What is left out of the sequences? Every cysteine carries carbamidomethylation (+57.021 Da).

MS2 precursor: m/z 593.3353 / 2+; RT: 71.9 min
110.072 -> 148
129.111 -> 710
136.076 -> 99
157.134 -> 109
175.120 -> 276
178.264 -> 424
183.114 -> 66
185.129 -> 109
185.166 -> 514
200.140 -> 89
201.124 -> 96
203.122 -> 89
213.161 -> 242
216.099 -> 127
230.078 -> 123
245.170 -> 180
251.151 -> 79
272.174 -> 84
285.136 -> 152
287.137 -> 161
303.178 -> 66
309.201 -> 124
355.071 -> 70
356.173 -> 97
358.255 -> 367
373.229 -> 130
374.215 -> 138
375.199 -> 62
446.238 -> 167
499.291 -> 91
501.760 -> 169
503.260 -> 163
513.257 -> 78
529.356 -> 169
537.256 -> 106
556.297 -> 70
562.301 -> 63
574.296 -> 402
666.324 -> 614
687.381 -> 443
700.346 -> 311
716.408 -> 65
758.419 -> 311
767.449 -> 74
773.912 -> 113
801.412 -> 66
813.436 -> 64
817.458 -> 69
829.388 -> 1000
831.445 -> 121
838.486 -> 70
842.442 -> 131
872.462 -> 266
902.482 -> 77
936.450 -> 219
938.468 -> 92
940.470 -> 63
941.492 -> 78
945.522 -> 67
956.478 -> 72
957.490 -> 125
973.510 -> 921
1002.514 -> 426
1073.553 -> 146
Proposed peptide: LVTNAIQAAER (prob. 0.99)
PTMs: none
Precursor mass error: +4.0 ppm
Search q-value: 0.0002
Measured neutral mass: 1184.656 Da
Residues the ladder does not order: L1-V2, A9-E10
Annotation: y1 at 175.120, a2 at 185.166, b2 at 213.161, y2-NH3 at 287.137, y3 at 375.199, y4 at 446.238, b5 at 499.291, y5 at 574.296, y6 at 687.381, y7 at 758.419, y8 at 872.462, y9-NH3 at 956.478, y9 at 973.510

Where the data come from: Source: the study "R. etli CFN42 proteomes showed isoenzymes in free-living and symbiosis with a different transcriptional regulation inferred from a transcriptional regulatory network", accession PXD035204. Sample origin: Rhizobium etli CFN 42. Sample details: strain: CFN42; material: bacteroids from root nodules; setting: symbiosis with Phaseolus vulgaris; time: 18 days post-inoculation. Protease: trypsin. Fragment spectra were generated by HCD and measured on LTQ.